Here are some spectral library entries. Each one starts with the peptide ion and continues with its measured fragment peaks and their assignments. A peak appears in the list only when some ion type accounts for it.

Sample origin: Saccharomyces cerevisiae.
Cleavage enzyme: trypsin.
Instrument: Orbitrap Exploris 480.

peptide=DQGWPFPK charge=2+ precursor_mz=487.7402
<peaks>
101.071 | 5 = imm Q
120.081 | 12 = imm F
129.102 | 20 = y1-H2O
130.087 | 14 = y1-NH3
147.113 | 15 = y1
159.092 | 19 = imm W
217.134 | 16 = internal PF-CO
226.082 | 7 = b2-H2O
226.156 | 10 = y2-H2O
227.066 | 15 = b2-NH3
244.089 | 25 = b2
244.165 | 100 = y2
245.128 | 8 = internal PF
284.089 | 5 = b3-NH3
301.114 | 19 = b3
391.237 | 7 = y3
674.367 | 8 = y5
731.387 | 50 = y6
842.418 | 6 = y7-NH3
</peaks>
Conf.: near certain, 99%

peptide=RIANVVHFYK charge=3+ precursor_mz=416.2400
<peaks>
110.071 | 69 = imm H
120.081 | 34 = imm F
129.102 | 37 = y1-H2O
130.086 | 23 = y1-NH3
136.076 | 26 = imm Y
147.113 | 27 = y1
237.134 | 7 = internal VH
257.139 | 23 = internal HF-CO
285.134 | 41 = internal HF
297.654 | 21 = y4²⁺
310.176 | 28 = y2
341.228 | 13 = b3
384.203 | 12 = internal VHF
395.738 | 33 = b7²⁺
448.199 | 8 = internal HFY
455.272 | 100 = b4
457.244 | 25 = y3
526.345 | 50 = a5
554.340 | 65 = b5
576.295 | 8 = y4-H2O
594.303 | 41 = y4
625.414 | 18 = a6
636.385 | 6 = b6-NH3
653.409 | 48 = b6
693.370 | 13 = y5
790.466 | 7 = b7
</peaks>
Conf.: near certain, 99%